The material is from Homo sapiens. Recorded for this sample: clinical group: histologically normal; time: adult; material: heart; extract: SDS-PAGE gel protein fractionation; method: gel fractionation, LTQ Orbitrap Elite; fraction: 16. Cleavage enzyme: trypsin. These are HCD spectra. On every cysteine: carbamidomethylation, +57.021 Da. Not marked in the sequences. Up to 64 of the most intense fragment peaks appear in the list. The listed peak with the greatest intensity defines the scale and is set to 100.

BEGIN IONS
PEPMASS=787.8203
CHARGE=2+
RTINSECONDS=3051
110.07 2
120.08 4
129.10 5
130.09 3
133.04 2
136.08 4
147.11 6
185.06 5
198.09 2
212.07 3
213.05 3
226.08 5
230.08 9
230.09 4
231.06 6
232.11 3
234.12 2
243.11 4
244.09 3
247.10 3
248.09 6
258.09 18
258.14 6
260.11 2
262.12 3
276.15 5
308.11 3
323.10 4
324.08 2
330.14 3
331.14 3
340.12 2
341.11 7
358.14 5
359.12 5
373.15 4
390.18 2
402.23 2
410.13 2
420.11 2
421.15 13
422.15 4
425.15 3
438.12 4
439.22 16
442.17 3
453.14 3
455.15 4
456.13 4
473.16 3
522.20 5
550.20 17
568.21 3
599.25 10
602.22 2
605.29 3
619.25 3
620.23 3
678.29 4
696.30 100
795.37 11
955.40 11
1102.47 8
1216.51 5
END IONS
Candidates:
#1 DN[+0.9840]QNFCVPCYEK - 0.40
#2 DNQ[+0.9840]NFCVPCYEK - 0.35
#3 DNQN[+0.9840]FCVPCYEK - 0.20
#4 DNQNFCVPCYEK at M+1 - 0.10
Measured neutral mass: 1573.626 Da
Fragment ions (first sequence):
* 696.30 = y5
* 258.09 = int. PC
* 550.20 = int. PCYE
* 439.22 = y3
* 421.15 = int. PCY
* 955.40 = y7
* 795.37 = y6
* 599.25 = y4
* 1102.47 = y8
* 341.11 = b3-H2O
* 231.06 = b2
* 147.11 = y1
* 258.14 = y2-H2O
* 359.12 = b3
* 358.14 = int. N[+0.9840]QN
* 276.15 = y2
* 1216.51 = y9
* 129.10 = y1-H2O
* 243.11 = int. QN
* 456.13 = b4-NH3
* 422.15 = int. NFC
* 120.08 = imm F
* 678.29 = y5-H2O
* 136.08 = imm Y
* 230.09 = int. PC-CO
* 455.15 = b4-H2O
* 453.14 = int. CYE
* 262.12 = int. NF
* 620.23 = b5
* 130.09 = y1-NH3
* 213.05 = b2-H2O
* 308.11 = int. FC
* 244.09 = int. N[+0.9840]Q
* 232.11 = int. CV-CO
* 473.16 = b4
* 234.12 = int. NF-CO
* 133.04 = imm C(cam)
* 390.18 = int. QNF
* 602.22 = b5-H2O
* 260.11 = int. CV